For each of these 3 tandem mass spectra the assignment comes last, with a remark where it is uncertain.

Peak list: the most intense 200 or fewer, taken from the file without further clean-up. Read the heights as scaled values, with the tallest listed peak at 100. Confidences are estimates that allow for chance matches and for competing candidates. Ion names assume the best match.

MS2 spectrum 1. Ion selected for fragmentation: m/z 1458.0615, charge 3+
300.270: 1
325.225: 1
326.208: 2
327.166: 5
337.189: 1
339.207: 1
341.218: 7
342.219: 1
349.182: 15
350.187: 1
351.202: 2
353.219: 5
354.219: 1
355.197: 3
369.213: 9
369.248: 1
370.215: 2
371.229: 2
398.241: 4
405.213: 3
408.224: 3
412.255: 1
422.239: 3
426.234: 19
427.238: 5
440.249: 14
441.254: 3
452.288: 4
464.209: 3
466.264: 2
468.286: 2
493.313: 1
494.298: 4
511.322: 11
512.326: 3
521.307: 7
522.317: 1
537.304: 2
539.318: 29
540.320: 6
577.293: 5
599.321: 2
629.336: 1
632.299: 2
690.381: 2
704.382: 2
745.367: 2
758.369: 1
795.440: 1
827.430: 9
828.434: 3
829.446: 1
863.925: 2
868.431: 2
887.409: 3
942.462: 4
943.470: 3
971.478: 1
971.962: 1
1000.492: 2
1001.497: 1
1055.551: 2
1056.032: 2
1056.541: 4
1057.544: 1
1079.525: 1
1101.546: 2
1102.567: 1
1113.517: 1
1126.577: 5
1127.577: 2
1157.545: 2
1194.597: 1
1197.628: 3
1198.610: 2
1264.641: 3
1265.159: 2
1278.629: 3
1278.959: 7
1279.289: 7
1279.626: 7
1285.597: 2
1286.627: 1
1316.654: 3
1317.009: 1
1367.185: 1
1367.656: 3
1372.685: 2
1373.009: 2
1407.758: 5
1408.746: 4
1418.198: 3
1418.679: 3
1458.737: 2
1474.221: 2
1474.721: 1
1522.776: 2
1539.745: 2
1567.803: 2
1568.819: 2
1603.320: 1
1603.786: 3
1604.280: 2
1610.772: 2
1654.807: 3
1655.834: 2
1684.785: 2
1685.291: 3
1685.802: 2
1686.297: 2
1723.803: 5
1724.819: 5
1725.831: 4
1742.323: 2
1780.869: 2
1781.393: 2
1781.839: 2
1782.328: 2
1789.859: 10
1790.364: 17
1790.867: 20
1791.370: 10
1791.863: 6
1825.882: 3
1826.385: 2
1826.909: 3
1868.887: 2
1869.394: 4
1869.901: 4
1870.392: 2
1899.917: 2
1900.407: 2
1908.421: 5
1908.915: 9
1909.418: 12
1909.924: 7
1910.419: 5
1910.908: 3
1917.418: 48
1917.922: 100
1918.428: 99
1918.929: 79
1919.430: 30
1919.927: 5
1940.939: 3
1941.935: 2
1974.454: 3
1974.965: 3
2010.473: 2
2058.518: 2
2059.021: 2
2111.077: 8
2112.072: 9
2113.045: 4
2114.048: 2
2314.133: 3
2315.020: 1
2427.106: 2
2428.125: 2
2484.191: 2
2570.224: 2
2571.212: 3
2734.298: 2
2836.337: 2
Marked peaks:
349.182,y3 +SSR
464.209,y4 +D
577.293,y5 +L
690.381,y6 +I
827.430,y7 +H
942.462,y8 +D
1055.551,y9 +I
1126.577,y10 +A
1197.628,y11 +A
599.321,y11^2
1407.758,y13 +PL
704.382,y13^2
1567.803,y14 +C(+57.02)
1654.807,y15 +S
1940.939,y18 +SQA
2111.077,y20 +GL
1056.032,y20^2
1113.517,y21^2 +D
2570.224,y25
1285.597,y25^2
1367.185,y26^2 +Y
1474.221,y28^2 +IT
1684.785,y31^2 +YEE
1789.859,y33^2 +PL
1868.887,y35^2 +SA
1917.418,y36^2 +P
355.197,b4
426.234,b5 +A
539.318,b6 +I
405.213,y7-18^2
1780.869,y33-18^2
1781.393,y33-17^2
1908.421,y36-18^2
337.189,b4-18
408.224,b5-18
521.307,b6-18
1278.629,b13-18
398.241,a5
511.322,a6
353.219,internal-PLAA
369.213,internal-SPAI
369.248,internal-LAAI
466.264,internal-PAIPS
537.304,internal-PAIPSA
629.336,internal-PSAPLY
632.299,internal-PLYEE
745.367,internal-PLYEEI
350.187,y3+i
354.219,internal-PLAA+i
370.215,internal-SPAI+i
427.238,b5+i
512.326,a6+i
522.317,b6-18+i
540.320,b6+i
828.434,y7+i
829.446,y7+2i
943.470,y8+i
1056.541,y20^2+i
1127.577,y10+i
1408.746,y13+i
1474.721,y28^2+i
1568.819,y14+i
1655.834,y15+i
1685.291,y31^2+i
1685.802,y31^2+2i
1686.297,y31^2+3i
1790.364,y33^2+i
1790.867,y33^2+2i
1791.370,y33^2+3i
1869.394,y35^2+i
1869.901,y35^2+2i
1870.392,y35^2+3i
1908.915,y36-18^2+i
1909.418,y36-18^2+2i
1909.924,y36-18^2+3i
1917.922,y36^2+i
1918.428,y36^2+2i
1918.929,y36^2+3i
1941.935,y18+i
2112.072,y20+i
2113.045,y20+2i
2114.048,y20+3i
2571.212,y25+i
What it could be:
* AVSPAIPSAPLYEEITYSGISDGLSQASC(+57.02)PLAAIDHILDSSR, 99%
Bond coverage: 24 of 41

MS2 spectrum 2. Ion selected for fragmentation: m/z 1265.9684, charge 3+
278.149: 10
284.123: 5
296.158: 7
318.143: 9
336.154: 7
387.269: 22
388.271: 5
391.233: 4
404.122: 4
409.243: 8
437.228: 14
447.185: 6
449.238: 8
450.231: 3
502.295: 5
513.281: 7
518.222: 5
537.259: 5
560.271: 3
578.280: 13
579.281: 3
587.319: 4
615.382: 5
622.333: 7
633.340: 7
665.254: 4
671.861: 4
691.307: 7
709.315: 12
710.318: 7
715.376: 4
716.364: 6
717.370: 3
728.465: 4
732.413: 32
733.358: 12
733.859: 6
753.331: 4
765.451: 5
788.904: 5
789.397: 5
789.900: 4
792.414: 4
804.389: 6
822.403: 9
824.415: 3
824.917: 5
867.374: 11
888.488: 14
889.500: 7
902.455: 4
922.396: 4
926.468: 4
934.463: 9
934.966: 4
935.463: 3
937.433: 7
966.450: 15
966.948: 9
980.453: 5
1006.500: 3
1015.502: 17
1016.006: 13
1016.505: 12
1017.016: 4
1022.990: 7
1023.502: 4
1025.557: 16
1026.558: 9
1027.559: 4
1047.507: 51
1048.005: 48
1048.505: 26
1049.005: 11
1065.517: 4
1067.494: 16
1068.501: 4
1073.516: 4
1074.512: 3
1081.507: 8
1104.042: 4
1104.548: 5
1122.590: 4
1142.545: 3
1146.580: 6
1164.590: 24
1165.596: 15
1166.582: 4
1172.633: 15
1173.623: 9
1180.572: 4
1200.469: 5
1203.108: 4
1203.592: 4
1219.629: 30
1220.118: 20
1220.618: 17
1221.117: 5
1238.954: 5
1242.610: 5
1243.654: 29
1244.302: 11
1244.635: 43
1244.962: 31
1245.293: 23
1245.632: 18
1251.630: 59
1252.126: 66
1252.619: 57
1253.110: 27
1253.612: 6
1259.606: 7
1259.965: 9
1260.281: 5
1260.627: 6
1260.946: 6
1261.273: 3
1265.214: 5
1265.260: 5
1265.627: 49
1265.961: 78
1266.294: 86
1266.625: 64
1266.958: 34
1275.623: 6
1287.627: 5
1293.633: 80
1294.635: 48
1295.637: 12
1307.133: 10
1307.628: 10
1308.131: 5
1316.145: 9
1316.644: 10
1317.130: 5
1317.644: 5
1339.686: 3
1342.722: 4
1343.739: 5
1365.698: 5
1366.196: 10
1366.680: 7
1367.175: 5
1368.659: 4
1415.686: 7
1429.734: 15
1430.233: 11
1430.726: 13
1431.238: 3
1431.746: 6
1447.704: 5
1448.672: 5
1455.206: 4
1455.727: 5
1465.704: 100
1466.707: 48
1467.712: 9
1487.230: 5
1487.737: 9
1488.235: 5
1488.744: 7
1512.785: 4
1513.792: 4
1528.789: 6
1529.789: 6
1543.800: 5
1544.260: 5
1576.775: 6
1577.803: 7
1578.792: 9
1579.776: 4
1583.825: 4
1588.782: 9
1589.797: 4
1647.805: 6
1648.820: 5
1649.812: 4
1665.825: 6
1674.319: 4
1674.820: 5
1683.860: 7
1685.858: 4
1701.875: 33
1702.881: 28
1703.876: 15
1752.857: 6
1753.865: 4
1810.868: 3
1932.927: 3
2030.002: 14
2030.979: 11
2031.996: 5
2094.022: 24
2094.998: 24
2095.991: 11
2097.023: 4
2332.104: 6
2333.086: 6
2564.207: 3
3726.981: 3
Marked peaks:
387.269,y3 +LVR
502.295,y4 +D
615.382,y5 +L
728.465,y6 +L
888.488,y7 +C(+57.02)
1025.557,y8 +H
513.281,y8^2
1172.633,y9 +F
1243.654,y10 +A
622.333,y10^2
1342.722,y11 +V
671.861,y11^2
1429.734,y12 +S
715.376,y12^2
1576.775,y13 +M(+15.99)
788.904,y13^2
1647.805,y14 +A
824.415,y14^2
1810.868,y15 +Y
934.463,y16^2 +G
2094.022,y18 +PE
1047.507,y18^2
1104.042,y19^2 +I
1203.108,y21^2 +PT
1251.630,y22^2 +P
1316.145,y23^2 +E
1365.698,y24^2 +V
1487.230,y26^2 +DK
1543.800,y27^2 +L
336.154,b3 +ATY
449.238,b4 +L
578.280,b5 +E
709.315,b6 +M
822.403,b7 +L
937.433,b8 +D
1065.517,b9 +K
1164.590,b10 +V
1293.633,b11 +E
1588.782,b14 +PPT
1701.875,b15 +I
1512.785,y13-64
1583.825,y14-64
792.414,y14-64^2
902.455,y16-64^2
2030.002,y18-64
1015.502,y18-64^2
1219.629,y22-64^2
1242.610,y22-18^2
1307.133,y23-18^2
318.143,b3-18
560.271,b5-18
691.307,b6-18
804.389,b7-18
1146.580,b10-18
1275.623,b11-18
1683.860,b15-18
1752.857,b31-17^2
1244.302,precursor-64^3
1259.606,precursor-18^3
1259.965,precursor-17^3
1265.627,precursor^3
278.149,internal-PPT-18
284.123,internal-PEG
296.158,internal-PPT
409.243,internal-PPTI
447.185,internal-PEGY
518.222,internal-PEGYA
665.254,internal-PEGYAM(+15.99)
388.271,y3+i
579.281,b5+i
710.318,b6+i
789.397,y13^2+i
789.900,y13^2+2i
824.917,y14^2+i
889.500,y7+i
934.966,y16^2+i
935.463,y16^2+2i
1016.006,y18-64^2+i
1016.505,y18-64^2+2i
1017.016,y18-64^2+3i
1026.558,y8+i
1027.559,y8+2i
1048.005,y18^2+i
1048.505,y18^2+2i
1049.005,y18^2+3i
1104.548,y19^2+i
1165.596,b10+i
1166.582,b10+2i
1173.623,y9+i
1203.592,y21^2+i
1220.118,y22-64^2+i
1220.618,y22-64^2+2i
1221.117,y22-64^2+3i
1244.635,precursor-64^3+i
1244.962,precursor-64^3+2i
1245.293,precursor-64^3+3i
1252.126,y22^2+i
1252.619,y22^2+2i
1253.110,y22^2+3i
1260.281,precursor-17^3+i
1260.627,precursor-17^3+2i
1260.946,precursor-17^3+3i
1265.961,precursor^3+i
1266.294,precursor^3+2i
1266.625,precursor^3+3i
1294.635,b11+i
1295.637,b11+2i
1307.628,y23-18^2+i
1308.131,y23-18^2+2i
1316.644,y23^2+i
1317.130,y23^2+2i
1317.644,y23^2+3i
1343.739,y11+i
1366.196,y24^2+i
1366.680,y24^2+2i
1367.175,y24^2+3i
1430.726,y12+i
1431.746,y12+2i
1487.737,y26^2+i
1488.235,y26^2+2i
1488.744,y26^2+3i
1513.792,y13-64+i
1577.803,y13+i
1578.792,y13+2i
1579.776,y13+3i
1589.797,b14+i
1648.820,y14+i
1649.812,y14+2i
1702.881,b15+i
1703.876,b15+2i
2030.979,y18-64+i
2031.996,y18-64+2i
2094.998,y18+i
2095.991,y18+2i
2097.023,y18+3i
What it could be:
* ATYLEMLDKVEPPTIPEGYAM(+15.99)SVAFHC(+57.02)LLDLVR picked at isotope +1, 99%
Bond coverage: 26 of 32

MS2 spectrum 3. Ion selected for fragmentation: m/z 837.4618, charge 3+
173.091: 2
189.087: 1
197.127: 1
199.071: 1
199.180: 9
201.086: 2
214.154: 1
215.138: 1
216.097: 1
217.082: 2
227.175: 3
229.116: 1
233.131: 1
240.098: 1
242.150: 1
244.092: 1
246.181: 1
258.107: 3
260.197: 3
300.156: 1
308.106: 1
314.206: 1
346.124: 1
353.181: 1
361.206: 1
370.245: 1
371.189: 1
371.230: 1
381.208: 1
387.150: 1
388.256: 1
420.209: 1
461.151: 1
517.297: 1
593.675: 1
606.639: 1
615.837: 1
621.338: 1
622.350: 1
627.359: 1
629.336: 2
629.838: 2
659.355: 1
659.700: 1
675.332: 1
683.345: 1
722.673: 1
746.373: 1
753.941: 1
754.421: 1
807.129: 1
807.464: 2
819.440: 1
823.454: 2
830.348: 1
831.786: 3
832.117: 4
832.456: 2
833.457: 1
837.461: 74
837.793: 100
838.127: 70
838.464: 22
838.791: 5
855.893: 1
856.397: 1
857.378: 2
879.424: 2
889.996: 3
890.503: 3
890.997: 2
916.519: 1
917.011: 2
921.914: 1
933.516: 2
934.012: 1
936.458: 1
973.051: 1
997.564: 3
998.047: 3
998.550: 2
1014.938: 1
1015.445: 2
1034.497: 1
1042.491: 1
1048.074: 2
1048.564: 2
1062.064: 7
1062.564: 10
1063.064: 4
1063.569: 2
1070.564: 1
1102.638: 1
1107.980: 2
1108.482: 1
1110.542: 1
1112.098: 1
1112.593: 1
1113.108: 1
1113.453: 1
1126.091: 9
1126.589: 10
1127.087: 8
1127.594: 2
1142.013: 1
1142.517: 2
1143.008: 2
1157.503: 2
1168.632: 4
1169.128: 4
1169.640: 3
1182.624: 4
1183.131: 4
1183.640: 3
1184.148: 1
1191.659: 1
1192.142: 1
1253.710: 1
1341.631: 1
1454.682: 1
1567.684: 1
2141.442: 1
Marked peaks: none made
What it could be: unknown

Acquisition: The material is from Homo sapiens. Data acquired on Q Exactive.